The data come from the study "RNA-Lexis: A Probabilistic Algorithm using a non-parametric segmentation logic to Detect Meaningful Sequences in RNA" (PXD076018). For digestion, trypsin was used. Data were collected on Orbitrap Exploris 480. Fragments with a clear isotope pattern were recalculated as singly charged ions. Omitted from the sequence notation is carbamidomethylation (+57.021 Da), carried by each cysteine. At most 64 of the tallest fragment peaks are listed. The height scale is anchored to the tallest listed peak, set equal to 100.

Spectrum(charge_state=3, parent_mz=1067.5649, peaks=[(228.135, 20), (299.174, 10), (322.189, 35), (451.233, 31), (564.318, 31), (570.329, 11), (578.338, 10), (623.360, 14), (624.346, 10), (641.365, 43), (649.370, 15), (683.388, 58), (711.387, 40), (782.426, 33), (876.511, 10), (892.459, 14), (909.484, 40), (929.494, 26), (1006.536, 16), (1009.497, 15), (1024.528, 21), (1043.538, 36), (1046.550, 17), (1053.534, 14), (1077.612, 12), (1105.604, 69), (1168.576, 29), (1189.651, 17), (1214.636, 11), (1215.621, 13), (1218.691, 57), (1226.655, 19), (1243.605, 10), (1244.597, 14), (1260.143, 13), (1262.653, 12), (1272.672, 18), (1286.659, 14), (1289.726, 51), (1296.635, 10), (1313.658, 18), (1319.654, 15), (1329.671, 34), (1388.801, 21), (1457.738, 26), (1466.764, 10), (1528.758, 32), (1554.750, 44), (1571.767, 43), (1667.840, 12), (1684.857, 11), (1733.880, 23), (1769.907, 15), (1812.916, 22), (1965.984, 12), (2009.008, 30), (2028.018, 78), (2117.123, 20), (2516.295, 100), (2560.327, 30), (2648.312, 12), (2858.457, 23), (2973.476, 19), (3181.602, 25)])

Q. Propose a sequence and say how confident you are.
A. LGGLTQAPGNPVLAVQINQDK[+43.0058]NFAFLEFR
How sure: 90%
Next best: none

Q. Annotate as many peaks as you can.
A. 1105.60: b12, 1218.69: b13, 1289.73: b14, 1554.75: y12-NH3, 641.37: b7, 1571.77: y12, 909.48: b10, 711.39: y5, 1043.54: y8, 322.19: y2, 1329.67: y10, 782.43: y6, 564.32: y4, 451.23: y3, 2560.33: y22, 1457.74: y11, 929.49: y7, 1812.92: y14, 1388.80: b15, 228.14: b3, 1006.54: b11, 623.36: b7-H2O, 892.46: b10-NH3, 1077.61: a12, 1965.98: y16-NH3, 1667.84: y13-NH3, 1684.86: y13, 570.33: b6, 1214.64: y9, 578.34: int. PGNPVL, 624.35: b7-NH3, 299.17: int. AVQ

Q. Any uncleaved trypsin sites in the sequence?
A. It has none.